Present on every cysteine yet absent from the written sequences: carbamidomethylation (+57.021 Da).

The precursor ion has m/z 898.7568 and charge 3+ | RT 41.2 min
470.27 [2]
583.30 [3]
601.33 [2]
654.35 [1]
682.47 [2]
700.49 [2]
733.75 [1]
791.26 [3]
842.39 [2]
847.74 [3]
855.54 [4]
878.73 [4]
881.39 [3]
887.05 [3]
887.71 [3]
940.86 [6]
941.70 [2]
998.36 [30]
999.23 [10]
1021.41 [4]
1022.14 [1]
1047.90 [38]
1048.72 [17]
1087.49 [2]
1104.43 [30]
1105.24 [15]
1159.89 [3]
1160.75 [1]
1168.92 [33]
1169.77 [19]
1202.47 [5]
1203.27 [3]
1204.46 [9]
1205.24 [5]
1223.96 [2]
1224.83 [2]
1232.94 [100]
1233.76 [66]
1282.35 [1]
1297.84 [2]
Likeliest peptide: TEGAELVDSVLDVVRKEAESCDCL (very strong)
Mods: only the fixed ones | Molecular formula: C110H184N30O44S2 | Error: -1.4 ppm | Bonds covered: 10 of 23 | Order not shown by the fragments: T1-E2, S9-L11, D12-E19, S20-D22, C23-L24
Assigned peaks:
470.27 [2] (b5-H2O)
583.30 [3] (b6-H2O)
601.33 [2] (b6)
654.35 [1] (?)
682.47 [2] (?)
700.49 [2] (?)
733.75 [1] (?)
791.26 [3] (y13²⁺)
842.39 [2] (?)
847.74 [3] (?)
855.54 [4] (?)
878.73 [4] (?)
881.39 [3] (?)
887.05 [3] (?)
887.71 [3] (?)
940.86 [6] (y16²⁺)
941.70 [2] (?)
998.36 [30] (y17²⁺)
999.23 [10] (?)
1021.41 [4] (b19²⁺)
1022.14 [1] (?)
1047.90 [38] (y18²⁺)
1048.72 [17] (?)
1087.49 [2] (?)
1104.43 [30] (y19²⁺)
1105.24 [15] (?)
1159.89 [3] (?)
1160.75 [1] (?)
1168.92 [33] (y20²⁺)
1169.77 [19] (?)
1202.47 [5] (b22²⁺)
1203.27 [3] (?)
1204.46 [9] (y21²⁺)
1205.24 [5] (?)
1223.96 [2] (?)
1224.83 [2] (?)
1232.94 [100] (y22²⁺)
1233.76 [66] (?)
1282.35 [1] (?)
1297.84 [2] (?)

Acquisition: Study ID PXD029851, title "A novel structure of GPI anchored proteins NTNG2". Taxonomy: Homo sapiens. Sample details: strain: Expi293F; material: purified protein from PI-PLC-released cell supernatant; genotype: transient expression of HA-NTNG2; extract: HA affinity purification, in-gel chymotrypsin digest. Protease for the digest: chymotrypsin. Spectrometer: LTQ Orbitrap Velos. Fragment m/z values are accurate only to about 0.5.